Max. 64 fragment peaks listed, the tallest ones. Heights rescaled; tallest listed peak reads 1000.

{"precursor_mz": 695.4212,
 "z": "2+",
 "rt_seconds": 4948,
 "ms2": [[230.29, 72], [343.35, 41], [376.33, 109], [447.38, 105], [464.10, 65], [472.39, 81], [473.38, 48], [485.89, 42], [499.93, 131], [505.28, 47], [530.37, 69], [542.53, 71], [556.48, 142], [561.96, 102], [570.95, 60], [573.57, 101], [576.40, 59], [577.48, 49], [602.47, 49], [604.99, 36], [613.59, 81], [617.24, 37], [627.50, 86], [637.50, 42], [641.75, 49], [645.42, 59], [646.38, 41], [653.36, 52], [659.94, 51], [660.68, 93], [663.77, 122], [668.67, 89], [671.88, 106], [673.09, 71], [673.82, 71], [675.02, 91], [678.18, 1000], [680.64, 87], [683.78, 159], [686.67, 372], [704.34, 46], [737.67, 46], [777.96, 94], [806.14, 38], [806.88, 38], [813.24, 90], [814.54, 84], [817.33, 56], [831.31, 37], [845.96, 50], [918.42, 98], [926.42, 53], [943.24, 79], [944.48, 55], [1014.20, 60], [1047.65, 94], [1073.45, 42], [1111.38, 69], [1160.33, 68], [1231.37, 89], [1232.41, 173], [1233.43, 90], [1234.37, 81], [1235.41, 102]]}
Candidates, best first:
1. (tmt)-LETLQEAK(tmt), 0.99
Error: -0.2 ppm
Peak labels: 376.33 (y1) | 447.38 (y2) | 576.40 (y3) | 1047.65 (y7) | 343.35 (b1) | 472.39 (b2) | 573.57 (b3) | 814.54 (b5) | 686.67 (prec-H2O(2+))

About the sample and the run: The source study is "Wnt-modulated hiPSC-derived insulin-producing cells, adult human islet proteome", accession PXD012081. Origin (species): Homo sapiens. Sample conditions: run type: fraction series; material: hiPSC-derived pancreatic endocrine cells and adult pancreatic islets (mixed in TMT pool); extract: basic pH reversed-phase peptide fraction. enzyme=trypsin. The instrument was Orbitrap Fusion, and the fragmentation method was CID. Fragment tolerance: 0.5 m/z.